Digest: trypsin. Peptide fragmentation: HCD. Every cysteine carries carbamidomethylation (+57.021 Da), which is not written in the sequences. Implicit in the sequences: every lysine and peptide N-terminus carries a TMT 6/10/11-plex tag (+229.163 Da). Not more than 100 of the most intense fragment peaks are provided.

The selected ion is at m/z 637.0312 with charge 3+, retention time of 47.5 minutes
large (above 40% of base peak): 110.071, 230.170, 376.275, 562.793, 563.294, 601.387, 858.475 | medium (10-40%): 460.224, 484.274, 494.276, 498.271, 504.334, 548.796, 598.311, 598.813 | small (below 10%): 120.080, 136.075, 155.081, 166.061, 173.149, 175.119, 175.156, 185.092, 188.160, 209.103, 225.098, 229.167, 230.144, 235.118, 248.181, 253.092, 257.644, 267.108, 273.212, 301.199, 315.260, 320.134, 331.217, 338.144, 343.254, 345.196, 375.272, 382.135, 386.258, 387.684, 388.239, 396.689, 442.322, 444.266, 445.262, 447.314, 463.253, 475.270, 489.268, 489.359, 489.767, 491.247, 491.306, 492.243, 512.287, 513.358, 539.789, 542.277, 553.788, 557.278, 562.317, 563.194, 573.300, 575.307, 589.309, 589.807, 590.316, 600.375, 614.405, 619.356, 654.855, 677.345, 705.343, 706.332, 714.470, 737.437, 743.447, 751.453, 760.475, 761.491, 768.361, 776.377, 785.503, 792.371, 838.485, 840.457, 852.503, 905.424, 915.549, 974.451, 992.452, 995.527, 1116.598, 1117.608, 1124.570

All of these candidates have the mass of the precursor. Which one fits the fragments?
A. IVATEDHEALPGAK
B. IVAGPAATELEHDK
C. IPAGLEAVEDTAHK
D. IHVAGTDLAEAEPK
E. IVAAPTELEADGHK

It's A: IVATEDHEALPGAK. The b and y ion matches total 19 for A, 5 for B, 2 for C, 2 for D and 4 for E.

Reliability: 99%
Matched peaks: 110.071 immonium H | 155.081 int PG | 225.098 int DH-CO | 230.170 whole tag | 253.092 int DH | 267.108 int HE | 301.199 y4++ | 315.260 a1 | 320.134 int HEA-H2O | 338.144 int HEA | 343.254 b1 | 376.275 y1 | 382.135 int EDH | 442.322 b2 | 447.314 y2 | 489.268 b7-H2O++ | 489.767 b7-H2O++ iso1 | 498.271 b7++ | 504.334 y3 | 513.358 b3 | 553.788 b8-H2O++ | 562.793 b8++ | 563.294 b8++ iso1 | 575.307 y9-NH3++ | 589.309 b9-H2O++ | 598.311 b9++ | 598.813 b9++ iso1 | 601.387 y4 | 614.405 b4 | 654.855 b10++ | 714.470 y5 | 743.447 b5 | 785.503 y6 | 840.457 b6-H2O | 858.475 b6 | 995.527 b7 | 1124.570 b8